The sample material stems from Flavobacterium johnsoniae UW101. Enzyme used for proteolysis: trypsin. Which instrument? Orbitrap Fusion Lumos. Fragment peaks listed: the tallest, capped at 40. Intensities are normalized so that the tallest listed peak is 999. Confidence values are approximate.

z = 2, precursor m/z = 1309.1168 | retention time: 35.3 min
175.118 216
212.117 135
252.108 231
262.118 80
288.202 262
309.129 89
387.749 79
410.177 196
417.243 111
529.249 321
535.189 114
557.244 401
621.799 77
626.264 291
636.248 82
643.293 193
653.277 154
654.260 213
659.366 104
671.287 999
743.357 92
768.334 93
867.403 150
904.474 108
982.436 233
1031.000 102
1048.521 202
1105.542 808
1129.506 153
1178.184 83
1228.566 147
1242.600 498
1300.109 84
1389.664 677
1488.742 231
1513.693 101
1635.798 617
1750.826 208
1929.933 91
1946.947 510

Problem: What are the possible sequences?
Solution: {"FNTGHNPVDFVFHGGSGSTLEEIR": "very strong"}

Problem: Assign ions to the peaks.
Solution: 175.12 y(1), 252.11 internal HN, 262.12 b(2), 288.20 y(2), 309.13 internal GHN, 410.18 internal NTGH, 417.24 y(3), 529.25 a(5), 557.24 b(5), 621.80 y(12)(2+), 643.29 a(6), 653.28 b(6)-H2O, 654.26 b(6)-NH3, 659.37 y(5), 671.29 b(6), 768.33 b(7), 867.40 b(8), 904.47 y(8), 982.44 b(9), 1031.00 y(19)(2+), 1048.52 y(10), 1105.54 y(11), 1129.51 b(10), 1228.57 b(11), 1242.60 y(12), 1300.11 p-H2O(2+), 1389.66 y(13), 1488.74 y(14), 1635.80 y(15), 1750.83 y(16), 1929.93 y(18)-NH3, 1946.95 y(18)

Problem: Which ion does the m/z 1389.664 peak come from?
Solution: The peak at m/z 1389.664 is assigned to y(13), which represents the last 13 residues (FHGGSGSTLEEIR), charge 1+.

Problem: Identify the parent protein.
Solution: Fructose-bisphosphate aldolase (Fjoh_1463, A5FJW7), residues 249 to 272.